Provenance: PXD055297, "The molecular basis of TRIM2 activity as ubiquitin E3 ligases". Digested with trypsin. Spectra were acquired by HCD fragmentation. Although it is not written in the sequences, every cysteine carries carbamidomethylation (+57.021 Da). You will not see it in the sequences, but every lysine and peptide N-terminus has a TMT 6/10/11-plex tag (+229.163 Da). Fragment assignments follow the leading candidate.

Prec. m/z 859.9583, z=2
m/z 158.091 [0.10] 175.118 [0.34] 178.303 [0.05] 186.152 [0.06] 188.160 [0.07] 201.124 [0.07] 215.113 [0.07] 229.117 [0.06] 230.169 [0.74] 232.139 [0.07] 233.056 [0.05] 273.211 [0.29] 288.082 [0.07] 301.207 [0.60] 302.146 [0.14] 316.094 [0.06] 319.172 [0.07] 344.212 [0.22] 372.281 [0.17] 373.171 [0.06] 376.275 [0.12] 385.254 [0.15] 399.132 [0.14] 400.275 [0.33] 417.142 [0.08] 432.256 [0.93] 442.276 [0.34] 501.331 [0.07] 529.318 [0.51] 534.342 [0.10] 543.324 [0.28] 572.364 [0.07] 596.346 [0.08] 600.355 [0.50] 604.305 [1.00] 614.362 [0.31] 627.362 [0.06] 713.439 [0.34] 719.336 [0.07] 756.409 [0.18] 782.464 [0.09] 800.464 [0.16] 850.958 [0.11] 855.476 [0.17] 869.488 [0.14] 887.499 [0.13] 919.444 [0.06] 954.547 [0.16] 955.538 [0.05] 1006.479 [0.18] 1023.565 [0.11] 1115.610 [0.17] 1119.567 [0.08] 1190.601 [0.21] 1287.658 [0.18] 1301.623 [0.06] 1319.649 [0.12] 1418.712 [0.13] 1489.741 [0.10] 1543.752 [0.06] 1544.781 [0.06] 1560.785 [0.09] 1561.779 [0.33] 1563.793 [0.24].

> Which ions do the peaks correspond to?
158.091 -> y1-NH3; 175.118 -> y1; 201.124 -> internal LS; 215.113 -> y2-NH3; 229.117 -> internal VE; 230.169 -> cleaved tag; 232.139 -> y2; 273.211 -> a1; 288.082 -> internal DGD; 301.207 -> b1; 302.146 -> y3-NH3; 319.172 -> y3; 372.281 -> a2; 373.171 -> internal SLDG; 400.275 -> b2; 432.256 -> y4; 529.318 -> b3; 572.364 -> a4; 600.355 -> b4; 604.305 -> y6; 713.439 -> b5; 719.336 -> y7; 782.464 -> b6-H2O; 800.464 -> b6; 850.958 -> precursor-H2O++; 869.488 -> b7-H2O; 887.499 -> b7; 919.444 -> y9; 1006.479 -> y10; 1115.610 -> b9; 1119.567 -> y11; 1190.601 -> y12; 1287.658 -> b11; 1301.623 -> y13-H2O; 1319.649 -> y13; 1418.712 -> y14; 1544.781 -> b14

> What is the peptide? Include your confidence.
1. AVEALSSLDGDLSGR (almost certain, 99%)

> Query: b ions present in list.
b1, b2, b3, b4, b5, b6, b7, b9, b11 and b14.

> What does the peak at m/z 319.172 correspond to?
m/z 319.172 is y3: the last 3 residues (SGR), charge 1+.

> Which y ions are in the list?
y1, y2, y3, y4, y6, y7, y9, y10, y11, y12, y13 and y14.